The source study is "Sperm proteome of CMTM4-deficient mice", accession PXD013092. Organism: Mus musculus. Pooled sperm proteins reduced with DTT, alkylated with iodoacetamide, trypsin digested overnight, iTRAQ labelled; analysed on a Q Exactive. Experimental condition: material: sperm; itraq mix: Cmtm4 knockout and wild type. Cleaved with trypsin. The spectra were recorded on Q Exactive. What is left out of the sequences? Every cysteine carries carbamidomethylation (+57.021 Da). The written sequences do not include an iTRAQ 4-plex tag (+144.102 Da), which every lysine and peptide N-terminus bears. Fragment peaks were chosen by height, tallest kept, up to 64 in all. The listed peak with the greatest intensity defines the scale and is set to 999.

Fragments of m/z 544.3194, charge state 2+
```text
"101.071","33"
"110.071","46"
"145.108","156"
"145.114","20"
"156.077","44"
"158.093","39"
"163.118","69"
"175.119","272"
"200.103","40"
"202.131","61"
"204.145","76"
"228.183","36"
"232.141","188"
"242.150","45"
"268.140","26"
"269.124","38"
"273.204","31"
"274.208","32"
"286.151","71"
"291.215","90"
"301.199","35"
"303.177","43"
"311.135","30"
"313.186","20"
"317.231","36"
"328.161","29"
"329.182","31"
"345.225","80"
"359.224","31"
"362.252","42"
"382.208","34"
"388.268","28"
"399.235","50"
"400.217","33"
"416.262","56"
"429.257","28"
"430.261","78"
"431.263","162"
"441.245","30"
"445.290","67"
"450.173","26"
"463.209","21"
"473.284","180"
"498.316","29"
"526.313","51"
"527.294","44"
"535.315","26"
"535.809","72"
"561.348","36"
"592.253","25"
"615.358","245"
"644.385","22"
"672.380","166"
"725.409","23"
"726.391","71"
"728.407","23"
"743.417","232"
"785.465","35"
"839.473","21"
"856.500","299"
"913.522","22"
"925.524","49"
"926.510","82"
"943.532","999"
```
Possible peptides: {"SLQAQLQR": "confident"}
Mods: only the fixed ones
Elemental formula: C43[13C]3H82N15[15N]O14
Calculated mass: 1086.6267 Da
Precursor error: -2.3 ppm
Share of listed intensity explained: 55%
Source protein: Phosphatidylinositol-3-phosphatase SAC1 (Sacm1l, Q9EP69)
Organism: Mus musculus
Observed mass: 1086.624 Da
Order not shown by the fragments: A4-Q5
Identified fragments:
101.071,immonium Q
145.108,cleaved tag
158.093,y1-17
175.119,y1
200.103,internal QA
204.145,a1
232.141,b1
242.150,internal LQ
286.151,y2-17
303.177,y2
313.186,internal LQA
317.231,a2
328.161,internal QAQ
345.225,b2
399.235,y3-17
416.262,y3
441.245,internal LQAQ
445.290,a3
473.284,b3
526.313,b4-18
527.294,b4-17
535.315,p-18^2
535.809,p-17^2
615.358,y5
644.385,a5
672.380,b5
726.391,y6-17
743.417,y6
785.465,b6
839.473,y7-17
856.500,y7
913.522,b7